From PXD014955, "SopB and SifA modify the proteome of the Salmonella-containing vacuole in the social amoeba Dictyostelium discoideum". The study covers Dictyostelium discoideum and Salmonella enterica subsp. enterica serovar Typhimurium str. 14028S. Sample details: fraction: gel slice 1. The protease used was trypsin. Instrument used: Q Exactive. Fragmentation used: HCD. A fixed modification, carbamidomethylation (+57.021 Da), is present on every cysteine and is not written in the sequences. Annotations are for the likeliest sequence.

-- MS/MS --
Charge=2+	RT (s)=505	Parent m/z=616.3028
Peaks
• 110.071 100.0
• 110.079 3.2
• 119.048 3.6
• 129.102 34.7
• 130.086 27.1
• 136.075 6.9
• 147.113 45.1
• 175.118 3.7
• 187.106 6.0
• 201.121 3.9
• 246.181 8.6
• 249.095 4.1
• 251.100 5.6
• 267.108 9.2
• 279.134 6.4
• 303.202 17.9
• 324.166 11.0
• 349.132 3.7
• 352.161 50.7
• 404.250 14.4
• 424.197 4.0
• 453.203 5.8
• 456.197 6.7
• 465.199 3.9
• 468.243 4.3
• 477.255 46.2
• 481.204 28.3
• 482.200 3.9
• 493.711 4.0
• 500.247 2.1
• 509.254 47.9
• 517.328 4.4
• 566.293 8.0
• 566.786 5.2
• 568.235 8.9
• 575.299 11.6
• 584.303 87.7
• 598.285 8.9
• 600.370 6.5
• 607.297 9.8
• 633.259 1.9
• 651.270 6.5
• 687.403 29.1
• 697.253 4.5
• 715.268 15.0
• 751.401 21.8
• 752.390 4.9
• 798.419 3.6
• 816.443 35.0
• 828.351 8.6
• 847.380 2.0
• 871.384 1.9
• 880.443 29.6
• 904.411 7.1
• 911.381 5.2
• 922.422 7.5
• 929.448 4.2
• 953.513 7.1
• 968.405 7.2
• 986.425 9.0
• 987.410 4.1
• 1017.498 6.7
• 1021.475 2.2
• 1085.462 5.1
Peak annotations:
| m/z | ion |
|---|---|
| 147.113 | y1 |
| 246.181 | y2 |
| 303.202 | y3 |
| 404.250 | y4 |
| 517.328 | y5 |
| 751.401 | y7 |
| 880.443 | y8 |
| 1017.498 | y9 |
| 509.254 | y9(2+) |
| 352.161 | b3 |
| 481.204 | b4 |
| 568.235 | b5 |
| 715.268 | b6 |
| 828.351 | b7 |
| 986.425 | b9 |
| 493.711 | b9(2+) |
| 129.102 | y1-H2O |
| 130.086 | y1-NH3 |
| 600.370 | y6-CH4SO |
| 687.403 | y7-CH4SO |
| 816.443 | y8-CH4SO |
| 477.255 | y9-CH4SO(2+) |
| 500.247 | y9-H2O(2+) |
| 651.270 | b6-CH4SO |
| 697.253 | b6-H2O |
| 349.132 | b6-H2O(2+) |
| 456.197 | b8-H2O(2+) |
| 922.422 | b9-CH4SO |
| 968.405 | b9-H2O |
| 187.106 | a2 |
| 324.166 | a3 |
| 584.303 | precursor-CH4SO(2+) |
| 607.297 | precursor-H2O(2+) |
| 267.108 | HE internal |
| 110.071 | H immonium |
Possible peptides:
- [Formyl]-SVHESM[Oxidation]LTGVK, 0.75
- S[Formyl]VHESM[Oxidation]LTGVK, 0.10
Taxon: Dictyostelium discoideum; Precursor neutral mass: 1230.591 Da